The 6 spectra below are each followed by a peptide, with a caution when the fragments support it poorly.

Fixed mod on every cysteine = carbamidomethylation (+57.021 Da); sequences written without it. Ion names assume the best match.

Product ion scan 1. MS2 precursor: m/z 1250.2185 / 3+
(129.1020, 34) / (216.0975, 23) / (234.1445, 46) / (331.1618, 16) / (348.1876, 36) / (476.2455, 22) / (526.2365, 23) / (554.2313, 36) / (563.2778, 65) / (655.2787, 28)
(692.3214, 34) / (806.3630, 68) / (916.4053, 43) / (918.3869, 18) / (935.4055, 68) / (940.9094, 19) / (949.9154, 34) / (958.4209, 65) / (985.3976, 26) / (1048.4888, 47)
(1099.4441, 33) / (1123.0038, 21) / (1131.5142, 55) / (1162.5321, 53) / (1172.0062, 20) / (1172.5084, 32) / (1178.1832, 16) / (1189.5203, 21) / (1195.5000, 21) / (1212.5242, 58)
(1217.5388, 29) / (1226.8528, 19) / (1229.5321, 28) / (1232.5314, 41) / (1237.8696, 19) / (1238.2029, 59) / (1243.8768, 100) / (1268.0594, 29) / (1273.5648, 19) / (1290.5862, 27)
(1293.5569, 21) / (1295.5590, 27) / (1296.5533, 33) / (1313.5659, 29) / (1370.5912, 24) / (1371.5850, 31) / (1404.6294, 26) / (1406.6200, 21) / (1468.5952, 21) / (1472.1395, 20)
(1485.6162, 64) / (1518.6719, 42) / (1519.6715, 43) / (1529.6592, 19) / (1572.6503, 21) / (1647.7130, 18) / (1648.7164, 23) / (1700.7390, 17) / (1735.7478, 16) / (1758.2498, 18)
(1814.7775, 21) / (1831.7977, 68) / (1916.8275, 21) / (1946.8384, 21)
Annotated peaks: no ion series assigned
Sequence: none found
Neutral mass: 3747.634 Da

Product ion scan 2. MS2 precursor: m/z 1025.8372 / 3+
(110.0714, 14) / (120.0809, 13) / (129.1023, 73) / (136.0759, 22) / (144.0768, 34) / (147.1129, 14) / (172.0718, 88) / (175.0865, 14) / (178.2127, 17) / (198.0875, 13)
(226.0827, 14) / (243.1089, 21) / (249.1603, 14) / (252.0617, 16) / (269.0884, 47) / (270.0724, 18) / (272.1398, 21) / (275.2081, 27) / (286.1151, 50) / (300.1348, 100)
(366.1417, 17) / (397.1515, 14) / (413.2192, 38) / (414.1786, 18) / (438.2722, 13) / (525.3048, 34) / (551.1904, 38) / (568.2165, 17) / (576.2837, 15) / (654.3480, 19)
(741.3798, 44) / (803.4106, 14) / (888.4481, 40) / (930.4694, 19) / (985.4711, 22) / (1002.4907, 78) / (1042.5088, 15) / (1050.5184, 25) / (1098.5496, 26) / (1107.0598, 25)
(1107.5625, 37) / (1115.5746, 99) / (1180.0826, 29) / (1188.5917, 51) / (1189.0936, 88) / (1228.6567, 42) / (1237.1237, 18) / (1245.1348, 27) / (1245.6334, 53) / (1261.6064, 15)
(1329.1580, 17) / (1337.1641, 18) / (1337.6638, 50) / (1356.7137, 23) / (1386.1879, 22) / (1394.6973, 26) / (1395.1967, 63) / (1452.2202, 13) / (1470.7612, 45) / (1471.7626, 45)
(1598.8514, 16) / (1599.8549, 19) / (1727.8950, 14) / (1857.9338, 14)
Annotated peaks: no ion series assigned
Sequence: none found
Neutral mass: 3074.490 Da

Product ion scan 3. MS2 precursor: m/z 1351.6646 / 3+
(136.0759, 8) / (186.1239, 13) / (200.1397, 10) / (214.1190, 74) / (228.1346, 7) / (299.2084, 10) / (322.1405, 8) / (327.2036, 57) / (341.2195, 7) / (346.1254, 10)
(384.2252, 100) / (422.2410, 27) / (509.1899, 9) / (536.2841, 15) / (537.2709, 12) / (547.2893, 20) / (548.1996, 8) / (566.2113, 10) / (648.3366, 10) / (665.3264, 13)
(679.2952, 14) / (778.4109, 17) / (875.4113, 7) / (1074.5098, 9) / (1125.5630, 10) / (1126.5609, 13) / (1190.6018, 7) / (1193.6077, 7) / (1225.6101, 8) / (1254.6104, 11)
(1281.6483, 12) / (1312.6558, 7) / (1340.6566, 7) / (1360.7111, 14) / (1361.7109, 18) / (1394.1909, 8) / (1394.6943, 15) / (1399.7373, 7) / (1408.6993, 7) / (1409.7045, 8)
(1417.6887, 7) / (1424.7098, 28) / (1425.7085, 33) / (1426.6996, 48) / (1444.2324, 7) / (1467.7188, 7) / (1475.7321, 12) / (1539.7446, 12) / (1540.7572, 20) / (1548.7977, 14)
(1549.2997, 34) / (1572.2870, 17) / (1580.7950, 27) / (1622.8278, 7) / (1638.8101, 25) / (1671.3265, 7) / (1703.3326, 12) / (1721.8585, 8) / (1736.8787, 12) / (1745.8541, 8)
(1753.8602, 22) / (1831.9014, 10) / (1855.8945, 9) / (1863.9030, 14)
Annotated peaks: no ion series assigned
Sequence: none found
Neutral mass: 4051.972 Da

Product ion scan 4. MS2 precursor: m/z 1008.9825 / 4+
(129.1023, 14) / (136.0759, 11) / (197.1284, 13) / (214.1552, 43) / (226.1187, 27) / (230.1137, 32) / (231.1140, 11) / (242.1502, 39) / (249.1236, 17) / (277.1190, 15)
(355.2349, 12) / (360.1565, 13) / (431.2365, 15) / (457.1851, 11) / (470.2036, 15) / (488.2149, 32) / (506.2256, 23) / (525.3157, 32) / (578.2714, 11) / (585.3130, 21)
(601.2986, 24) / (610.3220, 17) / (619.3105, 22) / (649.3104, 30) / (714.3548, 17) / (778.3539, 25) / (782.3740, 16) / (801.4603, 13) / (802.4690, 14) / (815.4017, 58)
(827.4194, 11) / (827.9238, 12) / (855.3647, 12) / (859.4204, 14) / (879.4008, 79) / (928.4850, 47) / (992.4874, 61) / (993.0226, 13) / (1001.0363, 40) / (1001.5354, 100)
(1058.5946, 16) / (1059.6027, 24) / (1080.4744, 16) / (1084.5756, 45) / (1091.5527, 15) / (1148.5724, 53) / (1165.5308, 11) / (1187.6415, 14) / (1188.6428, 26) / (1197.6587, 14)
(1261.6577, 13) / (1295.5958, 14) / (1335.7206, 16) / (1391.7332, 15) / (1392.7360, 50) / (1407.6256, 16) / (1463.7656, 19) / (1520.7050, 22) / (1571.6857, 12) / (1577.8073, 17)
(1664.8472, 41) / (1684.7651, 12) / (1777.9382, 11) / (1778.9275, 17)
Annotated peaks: no ion series assigned
Sequence: unassigned
Neutral mass: 4031.901 Da

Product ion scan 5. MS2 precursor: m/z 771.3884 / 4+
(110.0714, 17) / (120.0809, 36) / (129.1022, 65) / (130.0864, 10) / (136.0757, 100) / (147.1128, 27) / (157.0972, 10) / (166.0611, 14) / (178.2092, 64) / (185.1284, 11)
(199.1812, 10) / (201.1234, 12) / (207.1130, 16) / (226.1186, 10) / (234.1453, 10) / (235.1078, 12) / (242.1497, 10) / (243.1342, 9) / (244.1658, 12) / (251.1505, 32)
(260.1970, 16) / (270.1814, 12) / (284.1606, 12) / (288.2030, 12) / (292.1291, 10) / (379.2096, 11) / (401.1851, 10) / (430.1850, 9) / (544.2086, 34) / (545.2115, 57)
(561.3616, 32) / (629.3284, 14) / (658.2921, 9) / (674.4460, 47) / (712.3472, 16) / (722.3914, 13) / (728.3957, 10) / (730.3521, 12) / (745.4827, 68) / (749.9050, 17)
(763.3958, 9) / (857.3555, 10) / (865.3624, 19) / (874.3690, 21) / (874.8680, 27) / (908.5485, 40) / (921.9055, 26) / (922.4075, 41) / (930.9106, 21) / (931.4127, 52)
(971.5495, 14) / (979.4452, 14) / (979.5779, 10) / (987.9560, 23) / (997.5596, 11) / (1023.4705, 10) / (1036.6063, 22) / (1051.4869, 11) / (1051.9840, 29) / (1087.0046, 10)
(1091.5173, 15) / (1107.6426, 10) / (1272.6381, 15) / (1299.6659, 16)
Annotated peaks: no ion series assigned
Sequence: none found
Neutral mass: 3081.524 Da

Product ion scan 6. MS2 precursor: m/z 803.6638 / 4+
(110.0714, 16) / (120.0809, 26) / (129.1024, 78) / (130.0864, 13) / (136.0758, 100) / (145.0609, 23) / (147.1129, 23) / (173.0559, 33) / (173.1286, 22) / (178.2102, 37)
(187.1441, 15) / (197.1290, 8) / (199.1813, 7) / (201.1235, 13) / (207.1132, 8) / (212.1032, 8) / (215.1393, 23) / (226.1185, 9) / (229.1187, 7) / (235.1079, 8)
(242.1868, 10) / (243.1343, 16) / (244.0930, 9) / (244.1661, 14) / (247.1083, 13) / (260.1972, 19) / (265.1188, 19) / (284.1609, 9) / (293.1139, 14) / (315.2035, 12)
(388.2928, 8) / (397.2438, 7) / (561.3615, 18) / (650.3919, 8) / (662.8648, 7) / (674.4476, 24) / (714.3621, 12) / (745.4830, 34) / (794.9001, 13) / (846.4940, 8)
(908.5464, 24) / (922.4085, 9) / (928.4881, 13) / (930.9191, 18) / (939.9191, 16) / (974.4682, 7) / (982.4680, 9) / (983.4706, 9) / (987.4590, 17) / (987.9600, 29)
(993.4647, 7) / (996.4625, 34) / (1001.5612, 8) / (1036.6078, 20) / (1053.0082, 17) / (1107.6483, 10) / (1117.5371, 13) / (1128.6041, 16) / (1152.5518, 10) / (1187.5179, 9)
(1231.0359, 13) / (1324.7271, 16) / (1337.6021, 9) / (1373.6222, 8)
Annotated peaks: no ion series assigned
Sequence: unknown
Neutral mass: 3210.626 Da

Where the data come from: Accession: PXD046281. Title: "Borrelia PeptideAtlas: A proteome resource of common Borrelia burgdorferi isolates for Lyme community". Material from Borreliella burgdorferi was analysed. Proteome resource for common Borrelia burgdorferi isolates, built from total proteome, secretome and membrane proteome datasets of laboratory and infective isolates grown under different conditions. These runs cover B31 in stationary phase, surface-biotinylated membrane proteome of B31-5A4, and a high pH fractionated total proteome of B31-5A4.